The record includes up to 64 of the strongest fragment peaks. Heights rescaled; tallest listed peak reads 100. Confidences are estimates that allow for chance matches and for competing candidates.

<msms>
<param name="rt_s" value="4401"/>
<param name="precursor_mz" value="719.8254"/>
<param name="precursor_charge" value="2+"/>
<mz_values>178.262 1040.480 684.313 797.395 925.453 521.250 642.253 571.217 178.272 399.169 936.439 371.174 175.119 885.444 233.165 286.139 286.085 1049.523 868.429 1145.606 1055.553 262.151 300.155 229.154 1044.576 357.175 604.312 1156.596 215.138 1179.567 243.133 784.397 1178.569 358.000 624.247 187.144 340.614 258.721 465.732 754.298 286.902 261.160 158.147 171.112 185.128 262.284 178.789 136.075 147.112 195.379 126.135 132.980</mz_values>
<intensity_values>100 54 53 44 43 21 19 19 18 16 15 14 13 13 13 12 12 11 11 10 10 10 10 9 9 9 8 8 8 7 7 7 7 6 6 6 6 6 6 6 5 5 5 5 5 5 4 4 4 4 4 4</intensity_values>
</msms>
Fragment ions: 175.12 [y1], 262.15 [y2], 521.25 [y4], 684.31 [y5], 797.40 [y6], 868.43 [y7], 925.45 [y8], 1040.48 [y9], 286.09 [b3], 399.17 [b4], 571.22 [b6], 642.25 [b7], 624.25 [b7-H2O], 371.17 [a4], 185.13 [internal-AL], 286.14 [internal-LDG], 300.16 [internal-ALD], 357.18 [internal-ALDG], 136.08 [Imm-Y]
Possible sequences:
1) C(pyrocam)AALDGAIYC(cam)VSR	0.70

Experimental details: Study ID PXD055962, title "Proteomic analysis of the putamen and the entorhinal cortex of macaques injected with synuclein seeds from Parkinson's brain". Recorded for this sample: organism: Papio (baboon). The digest was prepared with trypsin. MS/MS on Orbitrap Fusion Lumos, fragmentation by HCD.